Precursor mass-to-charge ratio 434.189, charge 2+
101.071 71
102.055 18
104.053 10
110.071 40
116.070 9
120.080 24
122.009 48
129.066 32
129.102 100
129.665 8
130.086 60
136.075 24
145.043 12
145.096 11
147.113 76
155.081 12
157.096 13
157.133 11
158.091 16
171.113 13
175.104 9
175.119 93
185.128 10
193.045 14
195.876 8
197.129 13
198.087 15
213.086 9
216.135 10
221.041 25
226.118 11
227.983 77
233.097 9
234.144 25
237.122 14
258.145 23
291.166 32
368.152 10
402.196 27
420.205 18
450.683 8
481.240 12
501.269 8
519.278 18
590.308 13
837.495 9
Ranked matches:
#1 GAC(mmts)AVEGSK, near certain
Mods: methylthio (MMTS) blocking on C3; Elemental formula: C33H58N10O13S2; Matched intensity: 45%; Precursor neutral mass: 866.363 Da
Ion assignments: a2 at 101.071; imm E at 102.055; b2 at 129.066; y1-H2O at 129.102; y1-NH3 at 130.086; y1 at 147.113; y2-H2O at 216.135; y2 at 234.144; y3 at 291.166; y4-H2O at 402.196; y4 at 420.205; y5-H2O at 501.269; y5 at 519.278; y6 at 590.308

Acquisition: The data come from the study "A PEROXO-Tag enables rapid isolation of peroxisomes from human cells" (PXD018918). Sample source (organism): Homo sapiens. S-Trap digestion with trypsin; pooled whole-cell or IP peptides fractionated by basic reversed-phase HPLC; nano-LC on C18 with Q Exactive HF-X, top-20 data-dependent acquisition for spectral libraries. Sample details: strain: HEK293T; material: whole-cell lysate; extract: none (whole-cell digest); pool: Control-PEROXO and HA-PEROXO cells combined, high pH fractionated. Proteins were subjected to digestion with trypsin. Data were collected on Q Exactive HF-X.